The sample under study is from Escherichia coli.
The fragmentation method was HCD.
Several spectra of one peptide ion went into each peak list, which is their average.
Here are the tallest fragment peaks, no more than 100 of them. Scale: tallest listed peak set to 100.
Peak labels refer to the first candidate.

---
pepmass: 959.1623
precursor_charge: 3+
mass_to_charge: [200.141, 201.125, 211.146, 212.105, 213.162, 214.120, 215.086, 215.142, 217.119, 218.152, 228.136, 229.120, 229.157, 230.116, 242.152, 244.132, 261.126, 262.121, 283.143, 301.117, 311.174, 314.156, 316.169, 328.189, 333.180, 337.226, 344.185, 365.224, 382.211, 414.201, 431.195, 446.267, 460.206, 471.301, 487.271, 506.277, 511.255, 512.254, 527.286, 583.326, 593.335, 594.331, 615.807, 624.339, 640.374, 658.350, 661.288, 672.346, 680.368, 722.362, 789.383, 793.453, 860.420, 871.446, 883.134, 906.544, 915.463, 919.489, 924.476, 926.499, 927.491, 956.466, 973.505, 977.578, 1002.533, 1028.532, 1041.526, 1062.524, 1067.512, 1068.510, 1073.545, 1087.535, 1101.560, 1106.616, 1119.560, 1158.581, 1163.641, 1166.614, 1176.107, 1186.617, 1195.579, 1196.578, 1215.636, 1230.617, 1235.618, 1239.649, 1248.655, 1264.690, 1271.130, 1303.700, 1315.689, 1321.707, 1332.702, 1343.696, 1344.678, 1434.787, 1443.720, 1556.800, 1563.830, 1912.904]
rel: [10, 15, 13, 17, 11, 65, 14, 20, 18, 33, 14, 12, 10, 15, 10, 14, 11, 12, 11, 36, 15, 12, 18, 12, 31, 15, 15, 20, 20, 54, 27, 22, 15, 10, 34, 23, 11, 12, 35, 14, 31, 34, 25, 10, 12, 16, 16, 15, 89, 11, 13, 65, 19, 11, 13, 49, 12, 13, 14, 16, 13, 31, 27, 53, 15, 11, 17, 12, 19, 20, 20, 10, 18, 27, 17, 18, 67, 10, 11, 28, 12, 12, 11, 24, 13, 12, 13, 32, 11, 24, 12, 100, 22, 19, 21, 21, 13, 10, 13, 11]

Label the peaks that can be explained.
200.141 [y2-18]; 201.125 [y2-17]; 212.105 [b2]; 218.152 [y2]; 283.143 [internal-NPA]; 316.169 [internal-PAF]; 333.180 [y3]; 431.195 [internal-PAFD]; 446.267 [y4]; 593.335 [y5]; 624.339 [y12-17^2]; 661.288 [internal-PAFDTE]; 680.368 [y6]; 793.453 [y7]; 906.544 [y8]; 977.578 [y9]; 1106.616 [y10]; 1163.641 [y11]; 1166.614 [b11-18]; 1215.636 [b23^2]; 1239.649 [y23-18^2]; 1248.655 [y23^2]; 1264.690 [y12]; 1303.700 [y13-18]; 1321.707 [y13]; 1332.702 [y25^2]; 1434.787 [y14]; 1563.830 [y15]

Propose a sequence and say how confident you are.
PNPAFDTEKAIQELGTGEALISFLDAK (secure, 98%)

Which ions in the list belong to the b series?
b2 and b23.

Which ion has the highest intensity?
The ion at m/z 1321.707 is y13, corresponding to the last 13 residues (GTGEALISFLDAK), charge 1+.